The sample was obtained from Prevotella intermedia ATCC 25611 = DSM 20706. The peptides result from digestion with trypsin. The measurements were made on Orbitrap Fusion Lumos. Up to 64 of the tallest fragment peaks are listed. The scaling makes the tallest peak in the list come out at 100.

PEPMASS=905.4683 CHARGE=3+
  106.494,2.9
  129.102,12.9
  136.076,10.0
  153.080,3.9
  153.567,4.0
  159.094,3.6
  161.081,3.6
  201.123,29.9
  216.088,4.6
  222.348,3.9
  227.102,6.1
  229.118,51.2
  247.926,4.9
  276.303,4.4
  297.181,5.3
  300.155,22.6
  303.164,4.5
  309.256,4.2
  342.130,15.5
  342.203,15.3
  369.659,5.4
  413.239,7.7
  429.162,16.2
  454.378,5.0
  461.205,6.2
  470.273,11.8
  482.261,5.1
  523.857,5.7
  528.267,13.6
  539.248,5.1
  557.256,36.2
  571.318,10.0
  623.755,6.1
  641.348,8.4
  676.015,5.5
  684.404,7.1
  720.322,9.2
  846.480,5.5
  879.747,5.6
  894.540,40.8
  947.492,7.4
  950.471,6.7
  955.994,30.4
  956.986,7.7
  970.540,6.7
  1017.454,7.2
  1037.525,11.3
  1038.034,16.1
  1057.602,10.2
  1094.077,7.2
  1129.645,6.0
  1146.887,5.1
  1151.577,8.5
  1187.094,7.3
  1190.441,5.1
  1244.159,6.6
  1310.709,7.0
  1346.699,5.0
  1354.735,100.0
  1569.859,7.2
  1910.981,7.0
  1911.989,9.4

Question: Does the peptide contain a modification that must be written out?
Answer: No modifications to list.

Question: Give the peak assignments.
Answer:
y4 470.273
y5 571.318
y6 684.404
y8 894.540
y9 1057.602
y12 1354.735
y14 1569.859
y17 1910.981
y17++ 955.994
y18++ 1037.525
y19++ 1094.077
y20++ 1151.577
y21++ 1187.094
b2 229.118
b3 342.203
b4 413.239
b5 528.267
b6 641.348
a2 201.123
PE internal 227.102
LAD internal 300.155
PED internal 342.130
PEDS internal 429.162
PEAY internal 461.205
PEDSK internal 557.256
imm. Y 136.076
y18++ isotope 1038.034
y17 isotope 1911.989

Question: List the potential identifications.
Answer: DLLADLYPEDSKPEAYPLLTPTPR
Confidence in the match: firm